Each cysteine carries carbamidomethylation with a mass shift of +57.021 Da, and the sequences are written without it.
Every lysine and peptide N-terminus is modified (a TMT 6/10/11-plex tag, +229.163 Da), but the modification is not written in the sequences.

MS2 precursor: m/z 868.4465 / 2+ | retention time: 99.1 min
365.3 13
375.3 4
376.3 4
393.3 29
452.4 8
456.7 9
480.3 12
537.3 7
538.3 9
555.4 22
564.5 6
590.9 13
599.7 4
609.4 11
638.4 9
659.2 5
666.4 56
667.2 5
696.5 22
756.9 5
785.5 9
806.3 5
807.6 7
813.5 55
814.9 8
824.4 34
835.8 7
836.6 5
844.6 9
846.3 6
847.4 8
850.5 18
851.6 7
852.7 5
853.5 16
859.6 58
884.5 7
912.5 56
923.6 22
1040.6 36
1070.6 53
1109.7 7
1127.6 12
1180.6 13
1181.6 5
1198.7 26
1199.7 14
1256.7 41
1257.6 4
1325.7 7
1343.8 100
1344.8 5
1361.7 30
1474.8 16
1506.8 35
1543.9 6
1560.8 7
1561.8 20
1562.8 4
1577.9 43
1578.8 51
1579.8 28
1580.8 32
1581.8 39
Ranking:
#1 YSGEFVQSAYLSR (prob. 99%)
Explained intensity: 67%
Bonds covered: 12 of 12
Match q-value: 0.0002
Organism: Homo sapiens
Neutral mass: 1734.878 Da
Assignments:
ion	m/z
a1	365.3
y3	375.3
b1	393.3
a2	452.4
b2	480.3
b3	537.3
y4	538.3
y5	609.4
a4	638.4
b4	666.4
y6	696.5
a5	785.5
y7-NH3	807.6
b5	813.5
y7	824.4
parent-H2O^2	859.6
a6	884.5
b6	912.5
y8	923.6
b7	1040.6
y9	1070.6
b8-H2O	1109.7
b8	1127.6
b9-H2O	1180.6
b9	1198.7
y10	1199.7
y11	1256.7
y11 isotope	1257.6
y12-H2O	1325.7
y12	1343.8
b10	1361.7
b11	1474.8
b12-H2O	1543.9
b12	1561.8
b12 isotope	1562.8

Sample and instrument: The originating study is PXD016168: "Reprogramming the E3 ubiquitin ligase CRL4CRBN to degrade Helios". Derived from Homo sapiens. The sample: run type: fraction series; strain: Jurkat; material: cells; health: T-cell acute lymphoblastic leukemia cell line; time: 4 hours; tmt channels: vehicle (DMSO) x3, ALV1 1 µM, ALV2 1 µM; fraction: 15. The enzyme used for digestion was trypsin. For these measurements the instrument was Orbitrap Fusion Lumos and fragmentation was done by CID. Fragments were measured at unit resolution, so match them within 0.5 m/z.